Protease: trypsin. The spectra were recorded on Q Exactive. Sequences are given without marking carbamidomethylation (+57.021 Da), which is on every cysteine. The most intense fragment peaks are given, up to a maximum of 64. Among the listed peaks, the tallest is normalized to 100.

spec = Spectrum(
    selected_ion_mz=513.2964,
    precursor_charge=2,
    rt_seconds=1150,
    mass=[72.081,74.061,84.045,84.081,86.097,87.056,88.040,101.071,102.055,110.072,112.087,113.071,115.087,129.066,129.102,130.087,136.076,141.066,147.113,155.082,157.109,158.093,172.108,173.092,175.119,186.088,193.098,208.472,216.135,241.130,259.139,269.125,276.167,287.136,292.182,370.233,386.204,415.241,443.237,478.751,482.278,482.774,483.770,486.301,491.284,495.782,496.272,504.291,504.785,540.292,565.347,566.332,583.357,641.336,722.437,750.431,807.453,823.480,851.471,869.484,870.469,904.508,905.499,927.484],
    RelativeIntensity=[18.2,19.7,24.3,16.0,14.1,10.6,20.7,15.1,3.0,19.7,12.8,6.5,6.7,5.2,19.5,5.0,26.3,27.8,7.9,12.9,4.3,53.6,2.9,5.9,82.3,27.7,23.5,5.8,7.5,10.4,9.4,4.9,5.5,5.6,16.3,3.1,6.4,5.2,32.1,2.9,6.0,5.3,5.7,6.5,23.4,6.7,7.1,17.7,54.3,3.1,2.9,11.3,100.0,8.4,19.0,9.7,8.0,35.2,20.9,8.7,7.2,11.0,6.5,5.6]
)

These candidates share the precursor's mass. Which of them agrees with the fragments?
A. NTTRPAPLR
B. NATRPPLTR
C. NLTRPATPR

NATRPPLTR, option B.

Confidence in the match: 0.99
Matched peaks: y(5) 583.36, y(1) 175.12, precursor-NH3^2+ 504.79, a(2) 158.09, y(7)-NH3 823.48, b(4) 443.24, b(2) 186.09, b(8) 851.47, imm. T 74.06, y(6)-NH3 722.44, precursor-H2O^2+ 504.29, y(5)^2+ 292.18, imm. L/I 86.10, AT-H2O internal 155.08, imm. R-NH3 112.09, y(5)-NH3 566.33, a(1) 87.06, b(7) 750.43, a(3) 259.14, y(4) 486.30, AT internal 173.09, b(3) 287.14, y(2) 276.17, a(4) 415.24, b(3)-H2O 269.13, y(1)-H2O 157.11, y(6)^2+ 370.23, b(5) 540.29, y(5)-H2O 565.35